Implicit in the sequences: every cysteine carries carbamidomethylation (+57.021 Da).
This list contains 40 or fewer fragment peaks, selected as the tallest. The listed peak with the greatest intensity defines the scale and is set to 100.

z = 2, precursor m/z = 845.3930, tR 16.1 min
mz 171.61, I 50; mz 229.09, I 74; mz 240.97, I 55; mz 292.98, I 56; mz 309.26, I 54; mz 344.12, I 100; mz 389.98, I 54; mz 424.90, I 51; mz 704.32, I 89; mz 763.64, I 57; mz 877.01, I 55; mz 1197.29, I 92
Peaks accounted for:
704.32: y6+
229.09: b2+ +NN
344.12: b3+ +D
Interpretation: NNDINSTNINNTNNK
Probability: 60%
Other contenders: none
Observed mass: 1688.771 Da

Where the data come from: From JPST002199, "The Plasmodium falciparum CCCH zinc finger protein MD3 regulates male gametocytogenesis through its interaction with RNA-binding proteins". Digested with trypsin. Fragmentation: HCD.